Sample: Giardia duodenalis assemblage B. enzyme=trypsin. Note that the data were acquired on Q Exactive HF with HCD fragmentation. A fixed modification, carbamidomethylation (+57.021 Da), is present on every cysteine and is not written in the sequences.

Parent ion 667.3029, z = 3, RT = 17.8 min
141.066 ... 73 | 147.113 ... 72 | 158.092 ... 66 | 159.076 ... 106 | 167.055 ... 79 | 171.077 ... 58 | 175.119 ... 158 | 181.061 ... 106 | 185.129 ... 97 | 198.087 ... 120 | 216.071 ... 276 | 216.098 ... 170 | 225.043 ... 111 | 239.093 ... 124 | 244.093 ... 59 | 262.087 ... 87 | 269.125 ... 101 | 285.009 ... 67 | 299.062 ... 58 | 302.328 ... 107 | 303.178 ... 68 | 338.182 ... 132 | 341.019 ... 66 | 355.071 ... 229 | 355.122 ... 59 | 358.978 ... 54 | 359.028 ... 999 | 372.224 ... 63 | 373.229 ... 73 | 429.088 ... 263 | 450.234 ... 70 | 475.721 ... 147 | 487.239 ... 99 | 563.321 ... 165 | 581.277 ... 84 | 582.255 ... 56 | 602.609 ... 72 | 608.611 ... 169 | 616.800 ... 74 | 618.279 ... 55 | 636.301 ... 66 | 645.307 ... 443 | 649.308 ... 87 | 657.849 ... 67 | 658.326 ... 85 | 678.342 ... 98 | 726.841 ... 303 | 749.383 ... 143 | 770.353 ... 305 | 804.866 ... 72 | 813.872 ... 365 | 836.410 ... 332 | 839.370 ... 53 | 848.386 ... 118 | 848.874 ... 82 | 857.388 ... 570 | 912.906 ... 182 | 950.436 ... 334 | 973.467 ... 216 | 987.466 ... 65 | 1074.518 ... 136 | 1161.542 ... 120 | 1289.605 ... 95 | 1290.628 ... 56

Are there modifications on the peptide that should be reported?
Negative.

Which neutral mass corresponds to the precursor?
The calculation (m/z − 1.00728) × 3 returns 1998.887 Da.

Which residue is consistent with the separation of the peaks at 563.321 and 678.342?
It works out to 115.021, which fits aspartate (D) (residue mass 115.027).

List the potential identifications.
#1 ASQSSSYGASTHSADLTSSR, 0.99

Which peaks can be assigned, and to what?
y1 175.12
y4 450.23
y5 563.32
y6 678.34
y7 749.38
y8 836.41
y9 973.47
y9^2 487.24
y10 1074.52
y11 1161.54
y11^2 581.28
y12^2 616.80
y13 1289.61
y13^2 645.31
y14^2 726.84
y15^2 770.35
y16^2 813.87
y17^2 857.39
b2 159.08
y1-NH3 158.09
y13-H2O^2 636.30
y16-H2O^2 804.87
y17-H2O^2 848.39
y17-NH3^2 848.87
y18-NH3^2 912.91
b2-H2O 141.07
b3-H2O 269.13
SQ-H2O internal 198.09
SQ internal 216.10

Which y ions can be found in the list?
y1, y4, y5, y6, y7, y8, y9, y10, y11, y12, y13, y14, y15, y16 and y17.

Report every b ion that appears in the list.
b2.

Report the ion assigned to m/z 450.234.
The peak at m/z 450.234 is the ion y4, which here means the last 4 residues (TSSR), charge 1+.

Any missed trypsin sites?
The peptide contains none.